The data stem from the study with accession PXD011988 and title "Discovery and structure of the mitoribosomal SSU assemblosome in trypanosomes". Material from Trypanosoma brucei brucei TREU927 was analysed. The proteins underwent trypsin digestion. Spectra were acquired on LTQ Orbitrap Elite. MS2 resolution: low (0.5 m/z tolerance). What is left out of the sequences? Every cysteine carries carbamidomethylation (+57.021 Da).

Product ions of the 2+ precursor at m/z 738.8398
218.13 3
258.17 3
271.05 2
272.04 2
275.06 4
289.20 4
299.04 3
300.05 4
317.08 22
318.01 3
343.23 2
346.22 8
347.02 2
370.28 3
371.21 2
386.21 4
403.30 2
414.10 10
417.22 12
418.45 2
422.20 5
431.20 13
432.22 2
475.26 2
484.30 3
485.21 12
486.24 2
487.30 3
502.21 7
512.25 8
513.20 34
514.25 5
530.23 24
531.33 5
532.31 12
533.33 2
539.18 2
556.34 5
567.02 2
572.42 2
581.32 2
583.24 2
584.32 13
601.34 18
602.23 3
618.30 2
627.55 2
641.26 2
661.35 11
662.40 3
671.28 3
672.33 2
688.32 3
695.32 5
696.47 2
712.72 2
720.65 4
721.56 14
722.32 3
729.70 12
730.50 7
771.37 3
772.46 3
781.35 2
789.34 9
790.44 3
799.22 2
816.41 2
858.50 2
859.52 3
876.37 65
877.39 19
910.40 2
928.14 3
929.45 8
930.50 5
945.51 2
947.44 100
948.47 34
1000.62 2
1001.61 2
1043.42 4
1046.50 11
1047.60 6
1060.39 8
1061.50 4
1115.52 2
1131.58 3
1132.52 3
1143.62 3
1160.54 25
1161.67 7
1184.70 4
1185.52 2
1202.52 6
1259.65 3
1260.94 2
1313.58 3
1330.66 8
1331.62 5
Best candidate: CGVNVASQEDAAQK [very strong]
Formula: C58H97N19O24S
Monoisotopic mass: 1475.6675 Da
Precursor mass error: -1.6 ppm
Species: Trypanosoma brucei
Measured neutral mass: 1475.665 Da
Labelled peaks: b2 218.13, y2-NH3 258.17, y2 275.06, a3 289.20, b3-H2O 299.04, b3 317.08, y3 346.22, b4-NH3 414.10, y4 417.22, b4 431.20, b4 M+1 432.22, a5 502.21, b5-H2O 512.25, b5-NH3 513.20, b5 530.23, b5 M+1 531.33, y5 532.31, y5 M+1 533.33, b6-NH3 584.32, b6 601.34, b6 M+1 602.23, y6 661.35, y6 M+1 662.40, b7-NH3 671.28, b7 688.32, precursor-H2O 2+ 729.70, y7-H2O 771.37, y7 789.34, y7 M+1 790.44, y8 876.37, y8 M+1 877.39, y9-H2O 929.45, b9 945.51, y9 947.44, y9 M+1 948.47, b10-NH3 1043.42, y10 1046.50, y10 M+1 1047.60, b10 1060.39, b10 M+1 1061.50, b11 1131.58, y11-NH3 1143.62, y11 1160.54, y11 M+1 1161.67, b12 1202.52, y12 1259.65, b13-NH3 1313.58, b13 1330.66, b13 M+1 1331.62